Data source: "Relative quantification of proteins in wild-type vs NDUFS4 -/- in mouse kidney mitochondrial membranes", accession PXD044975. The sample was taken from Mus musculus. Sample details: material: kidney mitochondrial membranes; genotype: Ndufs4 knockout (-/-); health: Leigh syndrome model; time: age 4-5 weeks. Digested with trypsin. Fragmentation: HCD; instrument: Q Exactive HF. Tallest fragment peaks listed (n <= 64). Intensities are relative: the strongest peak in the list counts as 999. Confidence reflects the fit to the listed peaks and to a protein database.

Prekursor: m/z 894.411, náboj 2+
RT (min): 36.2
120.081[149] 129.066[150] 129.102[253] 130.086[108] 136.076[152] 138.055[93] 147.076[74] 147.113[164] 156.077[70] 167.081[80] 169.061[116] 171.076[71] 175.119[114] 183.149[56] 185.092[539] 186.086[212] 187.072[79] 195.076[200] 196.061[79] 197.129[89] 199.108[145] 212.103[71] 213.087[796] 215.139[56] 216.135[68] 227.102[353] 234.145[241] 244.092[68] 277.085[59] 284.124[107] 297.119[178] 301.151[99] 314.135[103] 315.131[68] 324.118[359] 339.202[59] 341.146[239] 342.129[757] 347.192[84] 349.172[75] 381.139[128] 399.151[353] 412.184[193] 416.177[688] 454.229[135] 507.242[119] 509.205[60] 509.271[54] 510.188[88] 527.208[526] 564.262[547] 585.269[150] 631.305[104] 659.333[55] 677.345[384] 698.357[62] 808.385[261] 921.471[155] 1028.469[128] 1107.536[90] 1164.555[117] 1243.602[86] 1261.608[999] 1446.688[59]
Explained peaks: 129.102 is y1-H2O | 130.086 is y1-NH3 | 147.113 is y1 | 169.061 is internal-EG-H2O | 185.092 is a2 | 186.086 is internal-GQ | 187.072 is internal-EG | 195.076 is b2-H2O | 199.108 is internal-PE-CO | 212.103 is internal-PGG | 213.087 is b2 | 216.135 is y2-H2O | 227.102 is internal-PE | 234.145 is y2 | 244.092 is internal-GGE | 284.124 is internal-PEG | 297.119 is internal-EGQ-H2O | 314.135 is a3 | 315.131 is internal-EGQ | 324.118 is b3-H2O | 341.146 is internal-PGGE | 342.129 is b3 | 349.172 is y3 | 381.139 is b4-H2O | 399.151 is b4 | 412.184 is internal-PEGQ | 454.229 is internal-PGGEL | 507.242 is y5 | 510.188 is b5-NH3 | 527.208 is b5 | 564.262 is y6 | 585.269 is internal-PGGELM | 631.305 is y13²⁺ | 659.333 is y7-H2O | 677.345 is y7 | 808.385 is y8 | 921.471 is y9 | 1107.536 is y11 | 1164.555 is y12 | 1243.602 is y13-H2O | 1261.608 is y13 | 1446.688 is y15
Rank 1: DPEGQPGGELMLGGTDSK, secure, 99%
Mods: none
Elemental formula: C73H118N20O30S
Explained intensity: 80%
Neutral mass: 1786.807 Da
Order not shown by the fragments: D1-P2, G8-E9, G14-T15